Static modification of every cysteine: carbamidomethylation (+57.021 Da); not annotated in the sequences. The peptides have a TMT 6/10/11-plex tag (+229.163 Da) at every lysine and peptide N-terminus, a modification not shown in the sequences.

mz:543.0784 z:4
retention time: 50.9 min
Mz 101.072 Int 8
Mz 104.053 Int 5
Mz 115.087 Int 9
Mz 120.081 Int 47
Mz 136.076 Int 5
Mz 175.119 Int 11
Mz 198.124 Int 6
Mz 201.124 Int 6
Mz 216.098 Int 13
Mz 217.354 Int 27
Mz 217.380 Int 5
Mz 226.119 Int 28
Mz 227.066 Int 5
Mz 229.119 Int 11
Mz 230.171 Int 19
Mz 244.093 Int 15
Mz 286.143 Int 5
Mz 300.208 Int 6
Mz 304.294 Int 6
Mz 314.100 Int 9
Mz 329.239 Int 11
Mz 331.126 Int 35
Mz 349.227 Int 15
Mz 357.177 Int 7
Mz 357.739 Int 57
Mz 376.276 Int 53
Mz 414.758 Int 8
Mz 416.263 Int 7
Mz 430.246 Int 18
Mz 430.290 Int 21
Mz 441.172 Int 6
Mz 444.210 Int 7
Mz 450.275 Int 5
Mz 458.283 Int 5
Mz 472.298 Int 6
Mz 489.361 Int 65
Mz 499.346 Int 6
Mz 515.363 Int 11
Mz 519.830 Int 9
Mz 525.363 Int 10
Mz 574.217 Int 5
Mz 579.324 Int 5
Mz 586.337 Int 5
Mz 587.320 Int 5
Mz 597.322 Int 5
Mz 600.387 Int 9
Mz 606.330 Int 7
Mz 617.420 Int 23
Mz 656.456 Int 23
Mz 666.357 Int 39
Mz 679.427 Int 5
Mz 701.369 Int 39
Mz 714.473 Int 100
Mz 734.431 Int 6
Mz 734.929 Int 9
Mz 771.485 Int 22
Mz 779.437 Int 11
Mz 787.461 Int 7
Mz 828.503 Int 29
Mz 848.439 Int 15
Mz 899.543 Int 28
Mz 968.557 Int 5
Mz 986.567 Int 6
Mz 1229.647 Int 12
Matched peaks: 714.47 = y4; 489.36 = y2; 357.74 = y4^2; 376.28 = y1; 331.13 = int SQD; 828.50 = b6; 226.12 = int PQ; 899.54 = b7; 656.46 = b4; 617.42 = y3; 771.49 = b5; 430.29 = b2; 230.17 = whole tag; 349.23 = y4-17^2; 244.09 = int QD; 216.10 = int SQ; 229.12 = int LN[Deamidated]; 329.24 = b1; 525.36 = b3-18; 519.83 = y7-17^2; 600.39 = y3-17; 101.07 = imm(Q); 444.21 = int SQDL; 357.18 = int QDL; 198.12 = int PQ-28; 201.12 = int LN[Deamidated]-28; 986.57 = b8; 968.56 = b8-18
Ranking:
  VTILN[Deamidated]GASQDLIPQLK 0.99
PTMs: deamidation on N5; Calculated mass: 2168.2822 Da; Mass error: +1.0 ppm; Matched intensity: 62%; Bond coverage: 11 of 15; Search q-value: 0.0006; Residues the ladder does not order: Q9-I12

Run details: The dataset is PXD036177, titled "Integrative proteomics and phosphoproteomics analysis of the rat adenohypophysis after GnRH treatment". Sample organism: Rattus norvegicus. Sample details: material: adenohypophysis; multiplexed conditions: negative control and GnRH (gonadorelin) treated. Digest: trypsin. Acquisition details: instrument Q Exactive HF, fragmentation HCD.